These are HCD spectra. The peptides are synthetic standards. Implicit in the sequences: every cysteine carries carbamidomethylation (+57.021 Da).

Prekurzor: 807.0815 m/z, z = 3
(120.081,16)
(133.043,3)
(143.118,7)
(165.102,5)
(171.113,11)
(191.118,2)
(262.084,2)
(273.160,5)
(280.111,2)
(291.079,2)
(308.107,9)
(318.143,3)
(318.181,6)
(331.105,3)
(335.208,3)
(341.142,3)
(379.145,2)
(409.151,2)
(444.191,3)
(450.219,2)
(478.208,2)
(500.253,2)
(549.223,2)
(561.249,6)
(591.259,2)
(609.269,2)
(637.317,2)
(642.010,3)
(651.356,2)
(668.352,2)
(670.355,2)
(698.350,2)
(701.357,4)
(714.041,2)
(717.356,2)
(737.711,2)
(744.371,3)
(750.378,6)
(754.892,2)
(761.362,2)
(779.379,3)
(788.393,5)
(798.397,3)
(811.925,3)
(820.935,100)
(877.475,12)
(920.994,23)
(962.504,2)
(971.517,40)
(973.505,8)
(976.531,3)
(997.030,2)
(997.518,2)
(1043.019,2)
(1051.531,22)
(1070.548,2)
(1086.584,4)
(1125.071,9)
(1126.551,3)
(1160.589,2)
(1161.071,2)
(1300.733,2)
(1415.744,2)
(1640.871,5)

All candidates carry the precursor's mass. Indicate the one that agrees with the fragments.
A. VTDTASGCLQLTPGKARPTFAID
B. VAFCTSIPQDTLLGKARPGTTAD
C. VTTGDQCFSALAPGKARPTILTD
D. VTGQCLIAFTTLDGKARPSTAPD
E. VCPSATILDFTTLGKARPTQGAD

VAFCTSIPQDTLLGKARPGTTAD, choice B.

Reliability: high, 99%
Peak labels:
- immonium F, 120.081
- immonium C(cam), 133.043
- a2+, 143.118
- b2+, 171.113
- int CT, 262.084
- int FC-CO, 280.111
- int FC, 308.107
- b3+, 318.181
- int AFC, 379.145
- a4+, 450.219
- b4+, 478.208
- y6+, 561.249
- y20+++, 701.357
- y7+, 717.356
- y21+++, 750.378
- b7-H2O+, 761.362
- b7+, 779.379
- y8+, 788.393
- y16-H2O++, 811.925
- y16++, 820.935
- y17++, 877.475
- y18++, 920.994
- y19-H2O++, 962.504
- y19++, 971.517
- y10+, 973.505
- y20-NH3++, 1043.019
- y20++, 1051.531
- y11+, 1086.584
- y21++, 1125.071
- y22++, 1160.589
- y13+, 1300.733
- y14+, 1415.744
- y16+, 1640.871